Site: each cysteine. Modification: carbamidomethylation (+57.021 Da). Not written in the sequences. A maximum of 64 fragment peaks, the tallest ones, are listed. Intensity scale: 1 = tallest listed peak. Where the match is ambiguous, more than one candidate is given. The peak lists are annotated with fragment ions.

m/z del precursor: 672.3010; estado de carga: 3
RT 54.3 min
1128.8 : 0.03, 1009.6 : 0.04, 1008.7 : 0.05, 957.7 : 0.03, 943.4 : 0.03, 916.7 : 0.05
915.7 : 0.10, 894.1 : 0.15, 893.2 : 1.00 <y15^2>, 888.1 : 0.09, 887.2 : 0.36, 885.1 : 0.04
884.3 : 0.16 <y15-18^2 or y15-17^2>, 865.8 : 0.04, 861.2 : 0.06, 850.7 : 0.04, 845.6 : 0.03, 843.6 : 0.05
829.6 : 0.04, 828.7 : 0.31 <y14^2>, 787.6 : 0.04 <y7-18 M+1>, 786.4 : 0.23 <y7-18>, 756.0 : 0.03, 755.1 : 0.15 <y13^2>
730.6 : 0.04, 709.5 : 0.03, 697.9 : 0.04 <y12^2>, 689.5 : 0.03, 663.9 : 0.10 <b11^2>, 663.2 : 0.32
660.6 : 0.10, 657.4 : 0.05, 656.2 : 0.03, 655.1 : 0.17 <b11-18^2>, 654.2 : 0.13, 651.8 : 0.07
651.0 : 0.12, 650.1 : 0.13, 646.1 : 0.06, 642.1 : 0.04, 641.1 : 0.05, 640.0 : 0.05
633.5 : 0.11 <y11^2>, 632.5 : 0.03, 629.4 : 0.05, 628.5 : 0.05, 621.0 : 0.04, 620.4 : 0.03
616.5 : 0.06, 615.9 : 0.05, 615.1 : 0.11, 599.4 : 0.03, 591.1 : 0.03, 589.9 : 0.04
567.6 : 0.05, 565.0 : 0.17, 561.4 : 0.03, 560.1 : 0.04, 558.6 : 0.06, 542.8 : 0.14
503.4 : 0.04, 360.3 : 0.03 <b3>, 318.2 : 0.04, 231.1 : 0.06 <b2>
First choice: TEEFNESM[+15.9949]INDIKEGDK - confident, 99%
Modified residues: oxidation on M8 | Molecular formula: C83H131N21O35S | Monoisotopic mass: 2013.8837 Da | Share of listed intensity explained: 40% | Protein match: Small ribosomal subunit protein bS1 (rpsA, Q99U14) | Location: 2-18 | Protein's organism: Staphylococcus aureus | Precursor neutral mass: 2013.881 Da

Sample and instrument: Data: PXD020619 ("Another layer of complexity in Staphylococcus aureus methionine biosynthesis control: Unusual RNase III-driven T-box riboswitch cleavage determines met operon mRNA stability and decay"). The analysed material came from Staphylococcus aureus subsp. aureus str. Newman. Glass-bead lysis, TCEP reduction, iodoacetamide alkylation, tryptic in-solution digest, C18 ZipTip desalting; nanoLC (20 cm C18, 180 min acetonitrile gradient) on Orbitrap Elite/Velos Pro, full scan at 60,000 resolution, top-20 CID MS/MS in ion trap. Experimental condition: strain: Newman; material: cells; medium: chemically defined medium without methionine; treatment: methionine addition after methionine deprivation; dose: 10 mM methionine; time: 60 min after methionine addition; method: Orbitrap Elite, label-free. Cleavage enzyme: trypsin. Which fragmentation method? CID. MS2 resolution: low (0.5 m/z tolerance).